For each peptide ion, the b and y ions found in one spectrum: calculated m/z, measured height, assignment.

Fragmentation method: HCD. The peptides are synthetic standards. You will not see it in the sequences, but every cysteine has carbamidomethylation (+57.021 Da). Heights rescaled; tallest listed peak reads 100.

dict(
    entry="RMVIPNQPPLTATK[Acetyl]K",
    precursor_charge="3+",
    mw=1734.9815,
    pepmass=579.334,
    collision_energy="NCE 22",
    mzs=[147.1128, 299.1807, 317.2183, 356.2021, 387.2173, 400.7475, 418.2660, 420.2314, 449.2738, 468.7578, 489.3031, 500.3014, 570.3246, 590.3508, 618.8510, 711.3970, 800.4876, 839.4556, 897.5404],
    intensities=[3, 4, 1, 9, 2, 2, 2, 24, 100, 5, 3, 45, 6, 5, 9, 14, 26, 51, 51],
    ion=["y1", "b5²⁺", "y2", "b6²⁺", "b3", "y7²⁺", "y3", "b7²⁺", "y8²⁺", "b8²⁺", "y4", "b4", "y10²⁺", "y5", "y11²⁺", "b6", "y7", "b7", "y8"]
)

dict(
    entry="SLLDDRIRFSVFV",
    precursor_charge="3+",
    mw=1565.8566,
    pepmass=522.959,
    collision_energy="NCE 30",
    mzs=[118.0863, 201.1234, 265.1547, 485.2774, 512.3085, 558.8116, 569.8220, 602.3276, 627.3355, 651.8619, 683.8775, 725.3961, 740.4196],
    intensities=[27, 12, 14, 2, 4, 2, 24, 21, 11, 79, 100, 80, 5],
    ion=["y1", "b2", "y2", "b8²⁺", "y8²⁺", "b9²⁺", "y9²⁺", "b10²⁺", "y10²⁺", "b11²⁺", "y11²⁺", "b12²⁺", "y12²⁺"]
)

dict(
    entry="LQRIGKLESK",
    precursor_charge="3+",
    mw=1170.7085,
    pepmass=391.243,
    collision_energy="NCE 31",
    mzs=[147.1128, 199.6292, 234.1448, 238.6394, 242.1499, 302.6869, 348.7294, 363.1874, 398.2510, 405.2714, 465.7902, 469.7927, 476.2715, 511.3351, 513.3087, 529.8195, 568.3566, 661.3879, 696.4515, 774.4720],
    intensities=[86, 4, 56, 3, 6, 3, 7, 13, 14, 10, 22, 11, 21, 3, 9, 100, 10, 7, 18, 2],
    ion=["y1", "b3²⁺", "y2", "y4²⁺", "b2", "y5²⁺", "b6²⁺", "y3", "b3", "b7²⁺", "y8²⁺", "b8²⁺", "y4", "b4", "b9²⁺", "y9²⁺", "b5", "y6", "b6", "y7"]
)

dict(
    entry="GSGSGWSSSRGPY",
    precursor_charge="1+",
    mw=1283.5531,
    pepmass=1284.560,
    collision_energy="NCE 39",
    mzs=[145.0608, 182.0812, 202.0822, 279.1339, 289.1143, 336.1554, 346.1357, 492.2565, 532.2150, 579.2885, 619.2471, 666.3206, 706.2791, 753.3526, 939.4319, 949.4122, 996.4534, 1006.4337, 1103.4865, 1140.5068],
    intensities=[15, 3, 10, 100, 18, 58, 18, 18, 24, 17, 16, 12, 6, 10, 5, 28, 5, 7, 17, 6],
    ion=["b2", "y1", "b3", "y2", "b4", "y3", "b5", "y4", "b6", "y5", "b7", "y6", "b8", "y7", "y8", "b10", "y9", "b11", "b12", "y11"]
)

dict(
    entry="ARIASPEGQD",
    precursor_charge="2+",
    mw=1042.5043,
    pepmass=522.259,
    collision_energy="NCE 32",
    mzs=[134.0448, 228.1455, 262.1034, 298.6794, 319.1248, 341.2296, 363.2007, 391.7114, 412.2667, 499.2987, 545.2202, 596.3515, 632.2522, 725.3940, 782.4155, 910.4741],
    intensities=[7, 5, 6, 11, 5, 3, 8, 9, 19, 80, 11, 2, 4, 100, 39, 5],
    ion=["y1", "b2", "y2", "b6²⁺", "y3", "b3", "b7²⁺", "b8²⁺", "b4", "b5", "y5", "b6", "y6", "b7", "b8", "b9"]
)

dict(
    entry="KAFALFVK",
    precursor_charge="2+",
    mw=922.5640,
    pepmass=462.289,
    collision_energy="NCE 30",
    mzs=[147.1128, 200.1394, 246.1812, 347.2078, 393.2496, 418.2449, 506.3337, 531.3289, 577.3708, 678.3973, 724.4392, 777.4658, 795.4763],
    intensities=[51, 10, 26, 5, 23, 4, 14, 19, 21, 29, 75, 14, 100],
    ion=["y1", "b2", "y2", "b3", "y3", "b4", "y4", "b5", "y5", "b6", "y6", "b7", "y7"]
)

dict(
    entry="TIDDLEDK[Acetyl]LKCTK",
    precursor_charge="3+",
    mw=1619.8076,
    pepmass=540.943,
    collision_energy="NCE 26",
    mzs=[215.1390, 408.1911, 532.2762, 536.2861, 588.8183, 646.3317, 703.8452, 760.3873, 934.5026, 1063.5452],
    intensities=[7, 2, 2, 1, 7, 8, 100, 5, 2, 1],
    ion=["b2", "y3", "y8²⁺", "y4", "y9²⁺", "y10²⁺", "y11²⁺", "y12²⁺", "y7", "y8"]
)

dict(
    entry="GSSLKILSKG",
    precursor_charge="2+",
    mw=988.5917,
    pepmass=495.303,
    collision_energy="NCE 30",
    mzs=[145.0608, 204.1343, 232.0928, 291.1663, 323.2183, 345.1768, 379.7604, 404.2504, 423.2764, 457.7871, 466.7924, 473.2718, 517.3344, 586.3559, 645.4294, 699.4399, 758.5134, 786.4720, 845.5455],
    intensities=[52, 79, 17, 83, 12, 31, 28, 52, 100, 23, 70, 19, 76, 88, 92, 87, 34, 73, 38],
    ion=["b2", "y2", "b3", "y3", "y6²⁺", "b4", "y7²⁺", "y4", "y8²⁺", "b9²⁺", "y9²⁺", "b5", "y5", "b6", "y6", "b7", "y7", "b8", "y8"]
)

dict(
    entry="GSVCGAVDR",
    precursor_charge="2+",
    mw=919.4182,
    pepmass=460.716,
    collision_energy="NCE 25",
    mzs=[145.0608, 175.1190, 244.1292, 290.1459, 339.1554, 388.6896, 404.1598, 432.2056, 460.2514, 517.2729, 677.3035, 776.3719],
    intensities=[5, 5, 6, 6, 41, 40, 6, 3, 12, 80, 100, 10],
    ion=["b2", "y1", "b3", "y2", "y6²⁺", "y7²⁺", "b4", "y8²⁺", "y4", "y5", "y6", "y7"]
)

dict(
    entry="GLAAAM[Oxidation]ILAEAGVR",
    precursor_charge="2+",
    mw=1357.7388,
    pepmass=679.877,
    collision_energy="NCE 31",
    mzs=[175.1190, 242.1499, 274.1874, 313.1870, 331.2088, 384.2242, 402.2459, 488.2682, 523.7868, 531.2885, 602.3256, 644.3436, 715.4097, 828.4938, 975.5292, 1046.5663, 1117.6034],
    intensities=[16, 56, 3, 28, 10, 17, 22, 12, 5, 33, 75, 15, 100, 65, 46, 50, 19],
    ion=["y1", "b3", "y2", "b4", "y3", "b5", "y4", "y9²⁺", "y10²⁺", "y5", "y6", "b7", "y7", "y8", "y9", "y10", "y11"]
)

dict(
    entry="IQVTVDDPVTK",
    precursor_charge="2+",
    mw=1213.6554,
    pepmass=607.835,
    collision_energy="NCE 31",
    mzs=[147.1128, 242.1499, 248.1605, 341.2183, 442.2660, 444.2816, 559.3086, 674.3356, 773.4039, 874.4517, 973.5201, 1101.5786],
    intensities=[2, 93, 12, 13, 3, 62, 15, 22, 19, 67, 100, 3],
    ion=["y1", "b2", "y2", "b3", "b4", "y4", "y5", "y6", "y7", "y8", "y9", "y10"]
)

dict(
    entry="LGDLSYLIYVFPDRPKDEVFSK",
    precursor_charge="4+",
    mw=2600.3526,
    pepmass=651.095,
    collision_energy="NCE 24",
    mzs=[171.1128, 234.1448, 286.1397, 369.2049, 381.2133, 399.2238, 439.8981, 480.2816, 486.2558, 488.9209, 521.9437, 553.3036, 576.2982, 609.3243, 610.8171, 613.9929, 649.3192, 651.6875, 659.3435, 706.0420, 732.8777, 735.0527, 762.4033, 772.7473, 782.4119, 811.0897, 830.0968, 863.9436, 875.4873, 920.4856, 977.0276, 1038.5507, 1058.5593, 1102.0753, 1137.6190],
    intensities=[13, 2, 17, 2, 2, 5, 6, 1, 3, 12, 5, 3, 26, 3, 2, 9, 20, 6, 86, 6, 98, 19, 33, 9, 72, 17, 34, 100, 21, 33, 13, 10, 5, 5, 4],
    ion=["b2", "y2", "b3", "y9³⁺", "y3", "b4", "y11³⁺", "y4", "b5", "y12³⁺", "y13³⁺", "y9²⁺", "y14³⁺", "y5", "y10²⁺", "y15³⁺", "b6", "y16³⁺", "y11²⁺", "y17³⁺", "y12²⁺", "y18³⁺", "b7", "y19³⁺", "y13²⁺", "y20³⁺", "y21³⁺", "y14²⁺", "b8", "y15²⁺", "y16²⁺", "b9", "y17²⁺", "y18²⁺", "b10"]
)

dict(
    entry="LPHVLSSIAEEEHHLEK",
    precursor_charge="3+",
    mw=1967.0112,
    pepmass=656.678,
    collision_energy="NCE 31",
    mzs=[147.1128, 211.1441, 276.1554, 348.2030, 389.2395, 396.7036, 447.2714, 461.2249, 525.7462, 526.2984, 560.3555, 561.2647, 588.8166, 617.8068, 661.3228, 663.3573, 704.8388, 734.4196, 761.3808, 790.3968, 792.3999, 810.9150, 846.9388, 879.4445, 911.4601, 918.5407, 927.9709, 1047.5834, 1050.4851, 1121.5222, 1234.6062, 1321.6383, 1408.6703, 1521.7544],
    intensities=[100, 28, 39, 46, 39, 11, 39, 20, 17, 54, 13, 48, 15, 13, 26, 46, 50, 28, 100, 15, 28, 65, 7, 54, 13, 11, 9, 11, 54, 67, 11, 7, 13, 9],
    ion=["y1", "b2", "y2", "b3", "y3", "y6²⁺", "b4", "y7²⁺", "y8²⁺", "y4", "b5", "y9²⁺", "b11²⁺", "y10²⁺", "y11²⁺", "y5", "y12²⁺", "b7", "y13²⁺", "b14²⁺", "y6", "y14²⁺", "b15²⁺", "y15²⁺", "b16²⁺", "b9", "y16²⁺", "b10", "y8", "y9", "y10", "y11", "y12", "y13"]
)

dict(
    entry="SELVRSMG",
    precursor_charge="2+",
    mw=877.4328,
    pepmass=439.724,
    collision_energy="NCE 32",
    mzs=[217.0819, 330.1660, 331.6863, 450.2129, 549.2814, 585.3355, 662.3654, 672.3675, 791.4080],
    intensities=[37, 4, 1, 18, 47, 3, 100, 5, 5],
    ion=["b2", "b3", "y6²⁺", "y4", "y5", "b5", "y6", "b6", "y7"]
)